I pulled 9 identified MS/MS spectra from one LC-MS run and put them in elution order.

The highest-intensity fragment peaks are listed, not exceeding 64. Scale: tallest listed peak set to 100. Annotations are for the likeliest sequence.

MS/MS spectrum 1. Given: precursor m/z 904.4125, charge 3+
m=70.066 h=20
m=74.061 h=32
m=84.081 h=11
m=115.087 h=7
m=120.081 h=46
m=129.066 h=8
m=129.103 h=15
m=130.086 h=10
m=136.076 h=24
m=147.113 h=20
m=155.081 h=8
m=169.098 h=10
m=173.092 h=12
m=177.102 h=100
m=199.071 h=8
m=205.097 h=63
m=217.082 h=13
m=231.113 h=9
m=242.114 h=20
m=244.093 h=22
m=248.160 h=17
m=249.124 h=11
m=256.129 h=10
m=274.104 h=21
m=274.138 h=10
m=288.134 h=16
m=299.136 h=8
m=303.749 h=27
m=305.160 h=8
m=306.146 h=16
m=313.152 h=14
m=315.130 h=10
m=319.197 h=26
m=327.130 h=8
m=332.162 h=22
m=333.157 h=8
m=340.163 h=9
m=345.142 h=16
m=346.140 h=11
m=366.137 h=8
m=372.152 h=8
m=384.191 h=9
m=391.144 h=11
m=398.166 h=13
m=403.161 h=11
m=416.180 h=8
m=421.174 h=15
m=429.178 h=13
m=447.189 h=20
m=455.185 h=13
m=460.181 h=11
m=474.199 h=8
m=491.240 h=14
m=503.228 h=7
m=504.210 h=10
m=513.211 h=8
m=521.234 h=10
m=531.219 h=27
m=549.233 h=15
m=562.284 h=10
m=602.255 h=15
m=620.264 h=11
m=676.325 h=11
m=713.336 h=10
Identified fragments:
- y1 +K, 147.113
- y1^2+, 74.061
- y2 +T, 248.160
- y3 +A, 319.197
- y5 +GD, 491.240
- y6 +A, 562.284
- y7 +N, 676.325
- b2 +GF, 205.097
- b3 +T, 306.146
- b4 +D, 421.174
- b6 +GA, 549.233
- b7 +A, 620.264
- y1-18, 129.103
- y1-17, 130.086
- b3-18, 288.134
- b4-18, 403.161
- b5-18, 460.181
- b6-18, 531.219
- b7-18, 602.255
- a2, 177.102
- a6, 521.234
- internal GA, 129.066
- internal TA-18, 155.081
- internal PA, 169.098
- internal TA, 173.092
- internal TD-18, 199.071
- internal TD, 217.082
- internal FT-18, 231.113
- internal DGA, 244.093
- internal FT, 249.124
- internal TTA-18, 256.129
- internal TDG, 274.104
- internal TTA, 274.138
- internal DGAA, 315.130
- internal PAY, 332.162
- internal TDGA, 345.142
- internal TSSD, 391.144
- internal DPAY, 447.189
- immonium P, 70.066
- immonium K-17, 84.081
- immonium F, 120.081
- immonium Y, 136.076
Putative peptide: GFTDGAAGTTATSSDPAYVAGHNAGDATK
Probability: 90%
Modified residues: none
Theoretical neutral mass: 2710.2107 Da
Species: Fructobacillus tropaeoli
Observed mass: 2710.216 Da

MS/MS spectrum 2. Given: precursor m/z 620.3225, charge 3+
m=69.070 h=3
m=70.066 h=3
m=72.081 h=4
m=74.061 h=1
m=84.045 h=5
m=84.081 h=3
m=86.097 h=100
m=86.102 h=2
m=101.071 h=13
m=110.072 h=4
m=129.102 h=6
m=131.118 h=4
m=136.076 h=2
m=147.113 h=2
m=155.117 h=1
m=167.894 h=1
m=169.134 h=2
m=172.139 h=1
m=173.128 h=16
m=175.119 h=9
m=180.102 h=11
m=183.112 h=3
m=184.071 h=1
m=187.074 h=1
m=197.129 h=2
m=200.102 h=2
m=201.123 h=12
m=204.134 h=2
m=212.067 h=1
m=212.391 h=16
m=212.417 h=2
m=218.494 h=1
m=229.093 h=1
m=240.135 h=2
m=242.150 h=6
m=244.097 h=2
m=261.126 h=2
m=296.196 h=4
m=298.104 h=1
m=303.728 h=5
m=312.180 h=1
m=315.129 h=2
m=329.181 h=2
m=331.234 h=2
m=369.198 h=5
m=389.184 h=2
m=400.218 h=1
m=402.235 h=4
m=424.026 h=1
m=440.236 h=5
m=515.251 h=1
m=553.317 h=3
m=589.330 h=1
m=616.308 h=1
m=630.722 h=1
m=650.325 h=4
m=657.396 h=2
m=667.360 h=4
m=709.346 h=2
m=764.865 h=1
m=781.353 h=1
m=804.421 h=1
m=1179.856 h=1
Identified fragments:
- y1 +R, 175.119
- y2 +H, 312.180
- y3 +G, 369.198
- y4 +A, 440.236
- y5 +L, 553.317
- y6 +N, 667.360
- y7 +H, 804.421
- y11^2+, 616.308
- y13^2+ +AD, 709.346
- b2 +IS, 201.123
- y6-17, 650.325
- y14-17^2+, 764.865
- b2-18, 183.112
- b3-18, 296.196
- a2, 173.128
- internal QA, 200.102
- internal LQ, 242.150
- internal QAD, 315.129
- internal SLQ, 329.181
- internal SLQA, 400.218
- immonium E-18, 84.045
- immonium L/I, 86.097
- immonium Q, 101.071
- immonium H, 110.072
Putative peptide: ISLQADQEGLHNLAGHR
Probability: 99%
Modified residues: none
Theoretical neutral mass: 1857.9446 Da
Species: Fructobacillus tropaeoli
Observed mass: 1857.946 Da

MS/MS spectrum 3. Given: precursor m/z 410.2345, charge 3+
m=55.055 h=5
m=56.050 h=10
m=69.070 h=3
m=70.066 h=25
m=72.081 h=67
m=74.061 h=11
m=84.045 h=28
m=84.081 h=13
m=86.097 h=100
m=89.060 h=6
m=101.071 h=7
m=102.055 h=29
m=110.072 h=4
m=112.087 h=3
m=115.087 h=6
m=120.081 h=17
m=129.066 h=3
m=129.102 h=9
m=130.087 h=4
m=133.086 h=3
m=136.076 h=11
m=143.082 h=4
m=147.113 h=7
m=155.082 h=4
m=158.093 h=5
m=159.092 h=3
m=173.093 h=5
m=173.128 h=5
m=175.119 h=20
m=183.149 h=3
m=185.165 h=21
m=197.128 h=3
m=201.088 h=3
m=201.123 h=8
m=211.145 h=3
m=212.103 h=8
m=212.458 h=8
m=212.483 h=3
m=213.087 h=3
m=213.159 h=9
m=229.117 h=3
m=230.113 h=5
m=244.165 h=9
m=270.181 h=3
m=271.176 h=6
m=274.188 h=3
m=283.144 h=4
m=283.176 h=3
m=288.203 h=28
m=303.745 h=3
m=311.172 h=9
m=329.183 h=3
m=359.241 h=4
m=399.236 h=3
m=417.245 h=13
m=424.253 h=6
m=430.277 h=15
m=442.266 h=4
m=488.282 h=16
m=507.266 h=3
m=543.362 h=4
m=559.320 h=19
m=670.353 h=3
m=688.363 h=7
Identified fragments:
- y1 +R, 175.119
- y2 +I, 288.203
- y3 +E, 417.245
- y4 +A, 488.282
- y5 +A, 559.320
- y6 +E, 688.363
- b2 +LV, 213.159
- b3 +G, 270.181
- b5 +AT, 442.266
- y1-17, 158.093
- y2-17, 271.176
- y3-18, 399.236
- y6-18, 670.353
- b5-18, 424.253
- a2, 185.165
- internal GA-28, 101.071
- internal AA-28, 115.087
- internal GA, 129.066
- internal AA, 143.082
- internal AT-18, 155.082
- internal AT, 173.093
- internal TV-28, 173.128
- internal EA, 201.088
- internal TV, 201.123
- internal GAT-18, 212.103
- internal VE, 229.117
- internal GAT, 230.113
- internal VGAT, 329.183
- immonium V, 72.081
- immonium T, 74.061
- immonium E-18, 84.045
- immonium L/I, 86.097
- immonium E, 102.055
- immonium R-17, 112.087
Putative peptide: LVGATVEAAEIR
Probability: 99%
Modified residues: none
Theoretical neutral mass: 1227.6823 Da
Species: Fructobacillus tropaeoli
Observed mass: 1227.682 Da

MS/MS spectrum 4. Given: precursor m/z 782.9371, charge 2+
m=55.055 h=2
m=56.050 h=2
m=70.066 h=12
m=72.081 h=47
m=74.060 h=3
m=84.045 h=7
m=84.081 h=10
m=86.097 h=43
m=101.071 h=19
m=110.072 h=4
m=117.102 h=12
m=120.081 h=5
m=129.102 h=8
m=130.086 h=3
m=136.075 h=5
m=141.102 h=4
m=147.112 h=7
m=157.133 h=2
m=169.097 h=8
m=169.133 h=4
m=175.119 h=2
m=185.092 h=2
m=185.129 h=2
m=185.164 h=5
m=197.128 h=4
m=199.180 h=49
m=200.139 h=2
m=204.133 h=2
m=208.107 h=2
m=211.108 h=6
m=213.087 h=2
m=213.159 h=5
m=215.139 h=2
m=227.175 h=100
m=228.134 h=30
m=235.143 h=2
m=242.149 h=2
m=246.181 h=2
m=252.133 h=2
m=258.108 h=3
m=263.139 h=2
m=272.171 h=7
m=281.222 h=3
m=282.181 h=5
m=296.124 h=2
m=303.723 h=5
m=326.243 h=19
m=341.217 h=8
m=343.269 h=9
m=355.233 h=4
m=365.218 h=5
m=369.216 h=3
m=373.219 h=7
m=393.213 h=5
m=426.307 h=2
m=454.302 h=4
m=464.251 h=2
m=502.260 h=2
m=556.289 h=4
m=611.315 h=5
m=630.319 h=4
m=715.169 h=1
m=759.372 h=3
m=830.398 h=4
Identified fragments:
- y1 +R, 175.119
- y2 +P, 272.171
- y3 +T, 373.219
- y4 +E, 502.260
- y5 +Q, 630.319
- y7 +AE, 830.398
- y10^2+ +PAL, 556.289
- b2 +LL, 227.175
- b3 +V, 326.243
- b4 +Q, 454.302
- y11-18^2+, 611.315
- a2, 199.180
- a4, 426.307
- internal PA-28, 141.102
- internal AL-28, 157.133
- internal PA, 169.097
- internal AL, 185.129
- internal LV-28, 185.164
- internal VQ-28, 200.139
- internal LV, 213.159
- internal VQ, 228.134
- internal EQ, 258.108
- internal PAL, 282.181
- internal LVQ, 341.217
- immonium P, 70.066
- immonium V, 72.081
- immonium T, 74.060
- immonium E-18, 84.045
- immonium L/I, 86.097
- immonium Q, 101.071
Putative peptide: LLVQPALAEQETPR
Probability: 99%
Modified residues: none
Theoretical neutral mass: 1563.8621 Da
Species: Fructobacillus tropaeoli
Observed mass: 1563.860 Da

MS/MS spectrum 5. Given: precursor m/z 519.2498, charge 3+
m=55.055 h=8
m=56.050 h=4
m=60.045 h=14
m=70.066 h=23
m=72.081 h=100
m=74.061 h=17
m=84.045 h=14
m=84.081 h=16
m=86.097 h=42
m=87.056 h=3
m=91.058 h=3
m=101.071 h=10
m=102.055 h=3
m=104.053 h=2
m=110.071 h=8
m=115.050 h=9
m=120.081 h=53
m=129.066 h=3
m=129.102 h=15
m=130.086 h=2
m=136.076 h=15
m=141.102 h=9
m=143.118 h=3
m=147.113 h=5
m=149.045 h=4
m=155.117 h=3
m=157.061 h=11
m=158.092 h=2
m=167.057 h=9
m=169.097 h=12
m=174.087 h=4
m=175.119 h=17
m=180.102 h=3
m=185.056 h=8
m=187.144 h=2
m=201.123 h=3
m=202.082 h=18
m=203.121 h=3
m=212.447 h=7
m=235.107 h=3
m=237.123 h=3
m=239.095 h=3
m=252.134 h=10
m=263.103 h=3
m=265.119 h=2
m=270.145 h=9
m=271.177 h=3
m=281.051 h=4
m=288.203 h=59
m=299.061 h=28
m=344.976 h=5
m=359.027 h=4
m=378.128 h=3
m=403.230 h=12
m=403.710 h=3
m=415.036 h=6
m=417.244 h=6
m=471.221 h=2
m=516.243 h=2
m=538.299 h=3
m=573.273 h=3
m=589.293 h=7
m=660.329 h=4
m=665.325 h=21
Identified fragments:
- y1 +R, 175.119
- y2 +I, 288.203
- y3 +D, 403.230
- y5 +FD, 665.325
- b2 +SN, 202.082
- b5 +PAT, 471.221
- y1-17, 158.092
- y2-17, 271.177
- b2-17, 185.056
- a1, 60.045
- a2, 174.087
- internal PA-28, 141.102
- internal PA, 169.097
- internal FD-28, 235.107
- internal TY-28, 237.123
- internal PAT-18, 252.134
- internal FD, 263.103
- internal TY, 265.119
- internal PAT, 270.145
- internal FDD, 378.128
- immonium P, 70.066
- immonium V, 72.081
- immonium T, 74.061
- immonium L/I, 86.097
- immonium N, 87.056
- immonium F, 120.081
- immonium Y, 136.076
Putative peptide: SNPATYTGVFDDIR
Probability: 90%
Modified residues: none
Theoretical neutral mass: 1554.7314 Da
Species: Fructobacillus tropaeoli
Observed mass: 1554.728 Da

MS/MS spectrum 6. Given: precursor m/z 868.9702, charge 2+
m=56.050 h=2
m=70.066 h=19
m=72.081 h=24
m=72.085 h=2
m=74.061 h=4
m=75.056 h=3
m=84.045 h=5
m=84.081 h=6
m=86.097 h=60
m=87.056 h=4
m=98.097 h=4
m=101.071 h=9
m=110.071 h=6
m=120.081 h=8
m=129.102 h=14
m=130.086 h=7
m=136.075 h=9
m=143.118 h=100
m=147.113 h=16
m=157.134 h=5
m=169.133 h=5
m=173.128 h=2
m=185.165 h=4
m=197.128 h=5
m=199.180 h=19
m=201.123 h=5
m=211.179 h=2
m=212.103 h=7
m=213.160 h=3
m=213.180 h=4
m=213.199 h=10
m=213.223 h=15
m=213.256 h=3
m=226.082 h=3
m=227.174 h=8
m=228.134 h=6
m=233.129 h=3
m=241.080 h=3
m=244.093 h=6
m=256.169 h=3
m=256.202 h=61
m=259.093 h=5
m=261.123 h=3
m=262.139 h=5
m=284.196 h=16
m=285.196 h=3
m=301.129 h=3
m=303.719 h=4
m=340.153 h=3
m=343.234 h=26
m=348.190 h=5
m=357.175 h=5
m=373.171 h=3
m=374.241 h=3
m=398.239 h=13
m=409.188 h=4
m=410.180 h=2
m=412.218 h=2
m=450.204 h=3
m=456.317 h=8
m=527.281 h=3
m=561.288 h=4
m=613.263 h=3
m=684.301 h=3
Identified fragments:
- y1 +K, 147.113
- y3 +PV, 343.234
- y4 +L, 456.317
- b2 +LL, 227.174
- b3 +G, 284.196
- y1-18, 129.102
- y1-17, 130.086
- a2, 199.180
- a3, 256.202
- internal PV-28, 169.133
- internal VL-28, 185.165
- internal PV, 197.128
- internal VL, 213.160
- immonium P, 70.066
- immonium V, 72.081
- immonium E-18, 84.045
- immonium K-17, 84.081
- immonium L/I, 86.097
- immonium H, 110.071
Putative peptide: LLGDDM[Oxidation]AELAHVLPVK
Probability: 85%
Other contenders: something unlisted (15%)
Modified residues: oxidation on M6
Theoretical neutral mass: 1735.9179 Da
Species: Fructobacillus tropaeoli
Observed mass: 1735.926 Da

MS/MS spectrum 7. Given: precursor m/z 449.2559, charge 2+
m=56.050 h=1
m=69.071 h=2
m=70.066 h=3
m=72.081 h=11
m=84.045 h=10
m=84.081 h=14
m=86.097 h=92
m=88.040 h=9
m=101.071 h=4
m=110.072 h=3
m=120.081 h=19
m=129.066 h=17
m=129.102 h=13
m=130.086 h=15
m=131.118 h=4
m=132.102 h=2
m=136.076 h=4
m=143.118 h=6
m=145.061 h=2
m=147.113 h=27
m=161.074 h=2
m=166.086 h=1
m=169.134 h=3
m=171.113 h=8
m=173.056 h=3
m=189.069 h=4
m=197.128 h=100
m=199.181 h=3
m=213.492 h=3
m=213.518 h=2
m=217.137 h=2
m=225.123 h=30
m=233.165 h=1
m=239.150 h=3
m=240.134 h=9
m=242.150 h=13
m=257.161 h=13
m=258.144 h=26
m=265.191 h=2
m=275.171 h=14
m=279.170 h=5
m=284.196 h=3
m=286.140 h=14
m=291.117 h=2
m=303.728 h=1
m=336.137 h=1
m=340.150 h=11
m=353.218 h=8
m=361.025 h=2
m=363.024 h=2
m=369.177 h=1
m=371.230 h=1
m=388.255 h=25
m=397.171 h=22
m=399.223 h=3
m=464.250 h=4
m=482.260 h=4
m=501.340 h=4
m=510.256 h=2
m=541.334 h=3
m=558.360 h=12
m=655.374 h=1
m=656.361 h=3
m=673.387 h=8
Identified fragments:
- y1 +K, 147.113
- y2 +Q, 275.171
- y3 +L, 388.255
- y4 +L, 501.340
- y5 +G, 558.360
- y6 +D, 673.387
- b2 +[Gln->pyro-Glu]-QI, 225.123
- b3 +D, 340.150
- b4 +G, 397.171
- b5 +L, 510.256
- y1-18, 129.102
- y1-17, 130.086
- y2-18, 257.161
- y2-17, 258.144
- y3-17, 371.230
- y5-17, 541.334
- y6-18, 655.374
- y6-17, 656.361
- a1, 84.045
- a2, 197.128
- a4, 369.177
- a5, 482.260
- internal GL-28, 143.118
- internal DG-28, 145.061
- internal GL, 171.113
- internal DG, 173.056
- internal LQ, 242.150
- internal GLL, 284.196
- internal IDG, 286.140
- internal IDGL, 399.223
- immonium K-17, 84.081
- immonium L/I, 86.097
- immonium D, 88.040
- immonium Q, 101.071
Putative peptide: [Gln->pyro-Glu]-QIDGLLQK
Probability: 99%
Modified residues: cyclisation to pyroglutamate on the N-terminus
Theoretical neutral mass: 896.4967 Da
Species: Fructobacillus tropaeoli
Observed mass: 896.497 Da

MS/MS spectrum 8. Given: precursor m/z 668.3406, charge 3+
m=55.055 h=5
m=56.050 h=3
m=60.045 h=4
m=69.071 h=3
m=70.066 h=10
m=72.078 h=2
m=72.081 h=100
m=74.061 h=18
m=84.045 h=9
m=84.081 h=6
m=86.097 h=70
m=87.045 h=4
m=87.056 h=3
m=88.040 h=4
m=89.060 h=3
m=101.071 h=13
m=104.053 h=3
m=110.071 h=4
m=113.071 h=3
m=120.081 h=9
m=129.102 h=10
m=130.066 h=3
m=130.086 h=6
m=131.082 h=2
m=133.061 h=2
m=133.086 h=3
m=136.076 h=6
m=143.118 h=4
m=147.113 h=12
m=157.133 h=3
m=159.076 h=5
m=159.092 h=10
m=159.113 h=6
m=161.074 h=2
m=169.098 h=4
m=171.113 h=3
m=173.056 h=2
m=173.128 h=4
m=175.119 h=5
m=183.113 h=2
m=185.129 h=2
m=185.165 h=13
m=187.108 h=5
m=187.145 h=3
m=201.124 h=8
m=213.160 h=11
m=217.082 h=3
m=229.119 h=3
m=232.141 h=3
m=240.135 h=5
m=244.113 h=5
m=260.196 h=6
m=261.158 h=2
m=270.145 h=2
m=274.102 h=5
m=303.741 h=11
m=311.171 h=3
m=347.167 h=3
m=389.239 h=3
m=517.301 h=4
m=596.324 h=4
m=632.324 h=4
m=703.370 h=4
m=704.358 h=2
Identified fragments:
- y1 +K, 147.113
- y1^2+, 74.061
- y2 +L, 260.196
- y3 +E, 389.239
- y4 +Q, 517.301
- y5 +D, 632.324
- y6 +A, 703.370
- b2 +WG, 244.113
- y1-18, 129.102
- y1-17, 130.086
- b6-18, 596.324
- internal GT-28, 131.082
- internal GI-28, 143.118
- internal GT, 159.076
- internal VS-28, 159.113
- internal VS-18, 169.098
- internal GI, 171.113
- internal GD, 173.056
- internal TV-28, 173.128
- internal TV-18, 183.113
- internal VS, 187.108
- internal TV, 201.124
- internal TGD, 274.102
- immonium S, 60.045
- immonium V, 72.081
- immonium E-18, 84.045
- immonium K-17, 84.081
- immonium L/I, 86.097
- immonium D, 88.040
- immonium Q, 101.071
- immonium W, 159.092
Putative peptide: WGIGTVVSVTGDQADQELK
Probability: 90%
Modified residues: none
Theoretical neutral mass: 2002.0007 Da
Observed mass: 2002.000 Da

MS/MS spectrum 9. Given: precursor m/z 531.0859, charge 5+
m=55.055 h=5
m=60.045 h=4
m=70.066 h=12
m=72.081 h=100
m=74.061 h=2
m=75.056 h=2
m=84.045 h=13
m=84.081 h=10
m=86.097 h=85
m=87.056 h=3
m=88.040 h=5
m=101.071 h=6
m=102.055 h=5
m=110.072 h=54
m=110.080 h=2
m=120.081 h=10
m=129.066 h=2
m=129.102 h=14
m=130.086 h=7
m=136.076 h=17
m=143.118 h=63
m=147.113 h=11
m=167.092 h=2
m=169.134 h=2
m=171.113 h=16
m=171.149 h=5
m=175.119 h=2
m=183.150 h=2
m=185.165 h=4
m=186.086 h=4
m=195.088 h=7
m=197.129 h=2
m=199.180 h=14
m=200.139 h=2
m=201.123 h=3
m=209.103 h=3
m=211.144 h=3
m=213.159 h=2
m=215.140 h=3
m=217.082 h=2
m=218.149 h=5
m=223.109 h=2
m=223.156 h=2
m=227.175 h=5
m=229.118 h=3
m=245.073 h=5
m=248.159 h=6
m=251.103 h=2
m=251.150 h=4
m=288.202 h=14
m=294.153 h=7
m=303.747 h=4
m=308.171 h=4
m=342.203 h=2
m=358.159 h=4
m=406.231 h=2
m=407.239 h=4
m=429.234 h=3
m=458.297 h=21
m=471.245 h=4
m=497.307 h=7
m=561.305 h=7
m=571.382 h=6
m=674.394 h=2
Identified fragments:
- y1 +K, 147.113
- y1^2+, 74.061
- y2 +A, 218.149
- y5 +PM[Oxidation]V, 561.305
- y6 +L, 674.394
- y7^2+ +H, 406.231
- b2 +AV, 171.113
- y1-18, 129.102
- y1-17, 130.086
- y2-18, 200.139
- y2-17, 201.123
- y5-64, 497.307
- a2, 143.118
- internal GH-28, 167.092
- internal LP-28, 183.150
- internal VL-28, 185.165
- internal GH, 195.088
- internal LI-28, 199.180
- internal AH, 209.103
- internal LP, 211.144
- internal VL, 213.159
- internal HL-28, 223.156
- internal LI, 227.175
- internal LD, 229.118
- internal HL, 251.150
- internal GHL, 308.171
- internal VGHL, 407.239
- immonium S, 60.045
- immonium P, 70.066
- immonium V, 72.081
- immonium E-18, 84.045
- immonium K-17, 84.081
- immonium L/I, 86.097
- immonium N, 87.056
- immonium D, 88.040
- immonium E, 102.055
- immonium H, 110.072
Putative peptide: AVVGHLIEAHVLDNVDSAHLPM[Oxidation]VAK
Probability: 90%
Modified residues: oxidation on M22
Theoretical neutral mass: 2650.3901 Da
Species: Fructobacillus tropaeoli
Observed mass: 2650.393 Da

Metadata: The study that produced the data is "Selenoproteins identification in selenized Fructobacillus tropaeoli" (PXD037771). The sample originates from Fructobacillus tropaeoli. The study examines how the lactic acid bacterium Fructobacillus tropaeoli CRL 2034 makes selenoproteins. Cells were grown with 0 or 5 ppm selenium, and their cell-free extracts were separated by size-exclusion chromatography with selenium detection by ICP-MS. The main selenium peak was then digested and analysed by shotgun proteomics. Cell-free extract separated by SEC (Superdex 200) with ICP-MS detection of Se; main peak collected, reduced (DTT), alkylated (iodoacetamide), trypsin digested on filter; nanoLC C18 90 min gradient, Q Exactive HF MS/MS. Conditions of this sample: strain: CRL 2034; material: cell-free extract; medium: MRSf; time: 24 h growth; extract: size-exclusion chromatography selenium peak fraction, trypsin digest. The digest was prepared with trypsin. Spectra from Q Exactive HF, fragmentation method HCD.